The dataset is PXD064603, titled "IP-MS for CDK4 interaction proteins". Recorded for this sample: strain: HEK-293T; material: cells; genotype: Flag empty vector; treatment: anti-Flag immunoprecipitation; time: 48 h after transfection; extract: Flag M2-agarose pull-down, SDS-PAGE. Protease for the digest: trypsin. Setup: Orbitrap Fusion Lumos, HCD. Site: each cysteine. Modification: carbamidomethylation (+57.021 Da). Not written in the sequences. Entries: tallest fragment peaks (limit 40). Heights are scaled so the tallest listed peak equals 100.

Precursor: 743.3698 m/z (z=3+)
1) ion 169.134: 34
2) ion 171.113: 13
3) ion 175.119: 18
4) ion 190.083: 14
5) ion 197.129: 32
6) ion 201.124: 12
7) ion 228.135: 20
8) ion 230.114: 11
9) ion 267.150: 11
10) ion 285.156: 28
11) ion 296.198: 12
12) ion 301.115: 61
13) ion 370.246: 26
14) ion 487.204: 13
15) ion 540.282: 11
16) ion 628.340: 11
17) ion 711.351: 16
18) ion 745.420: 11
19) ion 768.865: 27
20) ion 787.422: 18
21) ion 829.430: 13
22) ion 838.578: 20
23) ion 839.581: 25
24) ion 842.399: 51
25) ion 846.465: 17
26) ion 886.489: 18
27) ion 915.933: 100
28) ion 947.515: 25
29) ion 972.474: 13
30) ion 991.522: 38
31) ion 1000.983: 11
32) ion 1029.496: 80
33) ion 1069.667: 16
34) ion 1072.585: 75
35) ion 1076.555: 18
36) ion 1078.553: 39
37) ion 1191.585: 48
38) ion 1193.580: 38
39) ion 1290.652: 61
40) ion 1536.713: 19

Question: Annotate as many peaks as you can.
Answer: b2 = 171.113, y1 = 175.119, b3 = 228.135, b4 = 285.156, y12²⁺ = 711.351, y13²⁺ = 768.865, y14²⁺ = 842.399, y15²⁺ = 915.933, y16²⁺ = 972.474, y8 = 991.522, y17²⁺ = 1000.983, y18²⁺ = 1029.496, y9 = 1078.553, y10 = 1193.580, y13 = 1536.713

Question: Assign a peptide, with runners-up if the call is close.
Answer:
1. GIGGIFFDDLDSPSKEEVFR (confident)

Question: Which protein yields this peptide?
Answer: Oxygen-dependent coproporphyrinogen-III oxidase, mitochondrial (CPOX, P36551), residues 333 to 352.

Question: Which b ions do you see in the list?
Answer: b2, b3 and b4.